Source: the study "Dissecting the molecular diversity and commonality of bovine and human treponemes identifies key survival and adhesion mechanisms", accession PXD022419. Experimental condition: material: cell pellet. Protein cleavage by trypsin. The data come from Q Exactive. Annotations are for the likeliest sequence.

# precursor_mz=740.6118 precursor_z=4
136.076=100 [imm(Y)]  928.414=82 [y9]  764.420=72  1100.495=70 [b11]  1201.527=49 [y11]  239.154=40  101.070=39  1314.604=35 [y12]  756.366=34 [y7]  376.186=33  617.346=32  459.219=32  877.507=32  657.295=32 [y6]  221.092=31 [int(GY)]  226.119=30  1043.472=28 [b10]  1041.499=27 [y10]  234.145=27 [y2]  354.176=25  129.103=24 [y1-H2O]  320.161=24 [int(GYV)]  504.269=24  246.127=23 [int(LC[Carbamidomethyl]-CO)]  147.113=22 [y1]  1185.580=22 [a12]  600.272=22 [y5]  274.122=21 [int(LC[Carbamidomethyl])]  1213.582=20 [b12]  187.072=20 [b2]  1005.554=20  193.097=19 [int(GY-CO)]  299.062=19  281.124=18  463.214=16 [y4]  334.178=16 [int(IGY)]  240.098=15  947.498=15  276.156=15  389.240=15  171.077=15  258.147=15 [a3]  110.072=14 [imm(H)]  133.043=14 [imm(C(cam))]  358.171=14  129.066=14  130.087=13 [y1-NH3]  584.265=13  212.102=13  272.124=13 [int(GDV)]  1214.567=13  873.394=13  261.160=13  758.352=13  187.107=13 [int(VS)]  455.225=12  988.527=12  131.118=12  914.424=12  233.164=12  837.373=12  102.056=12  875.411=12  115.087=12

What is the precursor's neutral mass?
In daltons, 2958.418, from (m/z − 1.00728) × 4.

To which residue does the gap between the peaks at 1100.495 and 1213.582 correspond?
The gap amounts to 113.087; the matching residue is leucine or isoleucine (L/I) at residue mass 113.084.

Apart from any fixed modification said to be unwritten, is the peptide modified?
Yes, this peptide has carbamidomethylation on C18.

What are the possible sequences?
#1 ADVSLDRNGDGIIGYVLC[Carbamidomethyl]IGDVGHNDSK (99%)
Another precursor seems to contribute: TSTPQQTEITQQIFLDLEK/3 at m/z 740.72, with y2 276.156, y3 389.240, y4 504.269, y5 617.346, y6 764.420, b8 873.394, y7 877.507